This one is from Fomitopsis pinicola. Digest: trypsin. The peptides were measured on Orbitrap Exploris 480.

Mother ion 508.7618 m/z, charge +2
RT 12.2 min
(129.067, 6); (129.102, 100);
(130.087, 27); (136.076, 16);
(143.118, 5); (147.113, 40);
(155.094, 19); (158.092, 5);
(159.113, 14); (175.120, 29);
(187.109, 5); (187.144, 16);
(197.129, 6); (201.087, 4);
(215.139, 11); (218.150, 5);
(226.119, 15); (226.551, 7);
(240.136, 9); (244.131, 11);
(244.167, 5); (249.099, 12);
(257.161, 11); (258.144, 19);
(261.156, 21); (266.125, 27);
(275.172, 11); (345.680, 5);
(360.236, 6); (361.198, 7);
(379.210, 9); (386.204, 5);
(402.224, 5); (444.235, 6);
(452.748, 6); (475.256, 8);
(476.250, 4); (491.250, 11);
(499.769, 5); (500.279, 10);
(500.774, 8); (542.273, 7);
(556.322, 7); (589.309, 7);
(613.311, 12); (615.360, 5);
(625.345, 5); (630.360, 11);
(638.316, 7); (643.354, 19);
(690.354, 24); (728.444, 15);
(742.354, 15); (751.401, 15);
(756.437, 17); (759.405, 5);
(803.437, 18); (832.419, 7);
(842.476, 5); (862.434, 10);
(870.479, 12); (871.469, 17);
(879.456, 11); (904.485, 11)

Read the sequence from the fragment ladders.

Precursor: m/z 508.7618; charge: 2+; neutral mass: 1015.509 Da.

The y series is read from the C-terminus and starts from water plus a proton (19.018):
y1 147.113: +128.095 = K
y2 275.172: +128.059 = Q
y4 475.256: +200.084 = possibly A + E
y5 638.316: +163.060 = Y
y6 751.401: +113.085 = L/I
y7 879.456: +128.055 = Q
Last y ion to whole peptide (MH+): 137.06 = H

The b-ion series, read from the N-terminus, with a start of 1.007 (one proton):
b2 266.125: +265.118 = possibly H + Q
b3 379.210: +113.085 = L/I
b4 542.273: +163.063 = Y
b5 613.311: +71.038 = A
b6 742.354: +129.043 = E
MH+ less water exceeds the last b ion by 256.15, corresponding to possibly K + Q

Peptide matched to the spectrum: HQLYAEQK, computed mass 1015.509 Da. Telling L from I takes more than these masses.

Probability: 99%
Assigned peaks:
ion	m/z
y1	147.113
y2	275.172
y4	475.256
y5	638.316
y6	751.401
y7	879.456
b2	266.125
b3	379.210
b4	542.273
b5	613.311
b6	742.354
y1-H2O	129.102
y1-NH3	130.087
y2-H2O	257.161
y2-NH3	258.144
y3-H2O	386.204
y7-NH3	862.434
b2-NH3	249.099
b3-H2O	361.198
QLYA internal	476.250
imm. Y	136.076